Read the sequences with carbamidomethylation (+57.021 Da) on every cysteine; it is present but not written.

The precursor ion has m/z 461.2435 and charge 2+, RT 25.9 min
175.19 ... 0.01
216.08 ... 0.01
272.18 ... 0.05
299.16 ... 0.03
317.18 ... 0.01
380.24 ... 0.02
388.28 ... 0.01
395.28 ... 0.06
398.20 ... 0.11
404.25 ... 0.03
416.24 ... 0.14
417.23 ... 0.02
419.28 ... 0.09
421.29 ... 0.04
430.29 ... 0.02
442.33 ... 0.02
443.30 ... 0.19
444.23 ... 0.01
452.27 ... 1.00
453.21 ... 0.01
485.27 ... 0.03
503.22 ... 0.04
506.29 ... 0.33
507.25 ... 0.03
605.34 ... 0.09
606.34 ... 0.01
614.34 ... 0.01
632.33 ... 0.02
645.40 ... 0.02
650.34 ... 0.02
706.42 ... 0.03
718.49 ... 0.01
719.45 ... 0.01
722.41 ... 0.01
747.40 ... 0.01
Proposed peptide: GGTTVSFPR [0.99]
PTMs: none
Molecular formula: C40H64N12O13
Theoretical neutral mass: 920.4716 Da
Error: +0.9 ppm
Source protein: Protein translocase subunit SecF (secF, P9WGN9)
Residues: 95-103
Measured neutral mass: 920.472 Da
Explained peaks: 272.18 (y2), 299.16 (b4-H2O), 317.18 (b4), 395.28 (y7-H2O++), 398.20 (b5-H2O), 404.25 (y7++), 416.24 (b5), 417.23 (b5 13C), 419.28 (y3), 452.27 (parent-H2O++), 485.27 (b6-H2O), 503.22 (b6), 506.29 (y4), 507.25 (y4 13C), 605.34 (y5), 606.34 (y5 13C), 632.33 (b7-H2O), 650.34 (b7), 706.42 (y6), 747.40 (b8)

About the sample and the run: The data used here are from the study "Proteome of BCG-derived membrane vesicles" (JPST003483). Sampled organism(s): Mycobacterium tuberculosis variant bovis BCG. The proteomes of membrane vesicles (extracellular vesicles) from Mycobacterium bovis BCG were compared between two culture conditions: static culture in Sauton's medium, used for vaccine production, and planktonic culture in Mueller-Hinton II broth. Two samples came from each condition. Conditions of this sample: strain: BCG; material: membrane vesicles; extract: SDS-PAGE in-gel tryptic digest. The proteins underwent trypsin digestion. Spectrometer: LTQ Orbitrap Velos Pro. Expect fragment mass errors of up to 0.5 m/z.